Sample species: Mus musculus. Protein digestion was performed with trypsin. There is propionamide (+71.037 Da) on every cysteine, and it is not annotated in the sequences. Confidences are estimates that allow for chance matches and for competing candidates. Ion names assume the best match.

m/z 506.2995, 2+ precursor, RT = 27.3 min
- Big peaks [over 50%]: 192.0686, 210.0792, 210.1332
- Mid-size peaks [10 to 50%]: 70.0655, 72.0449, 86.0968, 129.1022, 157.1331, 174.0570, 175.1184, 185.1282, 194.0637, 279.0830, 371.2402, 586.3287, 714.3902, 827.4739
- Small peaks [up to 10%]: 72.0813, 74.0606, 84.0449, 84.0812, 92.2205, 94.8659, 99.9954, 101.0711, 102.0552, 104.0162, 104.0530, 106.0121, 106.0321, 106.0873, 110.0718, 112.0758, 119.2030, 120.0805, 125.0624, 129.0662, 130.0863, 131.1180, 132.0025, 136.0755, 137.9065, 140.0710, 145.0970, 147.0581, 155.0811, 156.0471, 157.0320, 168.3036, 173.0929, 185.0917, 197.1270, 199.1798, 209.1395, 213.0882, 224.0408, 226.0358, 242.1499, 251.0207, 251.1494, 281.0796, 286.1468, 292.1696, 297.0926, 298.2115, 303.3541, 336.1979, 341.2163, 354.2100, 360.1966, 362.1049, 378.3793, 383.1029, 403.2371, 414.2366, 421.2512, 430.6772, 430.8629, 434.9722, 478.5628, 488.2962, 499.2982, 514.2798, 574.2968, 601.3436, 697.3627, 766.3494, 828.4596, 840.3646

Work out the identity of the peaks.
175.1184: y1+ +R | 371.2402: y3+ +PV | 499.2982: y4+ +Q | 586.3287: y5+ +S | 714.3902: y6+ +Q | 827.4739: y7+ +L | 414.2366: y7++ | 185.1282: b2+ +AL | 298.2115: b3+ +L | 354.2100: y3-NH3+ | 697.3627: y6-NH3+ | 157.1331: a2+ | 70.0655: P immonium | 72.0813: V immonium | 84.0449: Q-NH3 immonium | 86.0968: L/I immonium | 101.0711: Q immonium

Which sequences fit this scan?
{"ALLQSQPVR": "firm, 99%"}

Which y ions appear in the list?
y1, y3, y4, y5, y6 and y7.

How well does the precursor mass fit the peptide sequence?
The theoretical value, m/z 506.3009, yields a relative error of -2.8 ppm.

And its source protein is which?
Activating molecule in BECN1-regulated autophagy protein 1 (Ambra1, A2AH22), residues 227 to 235.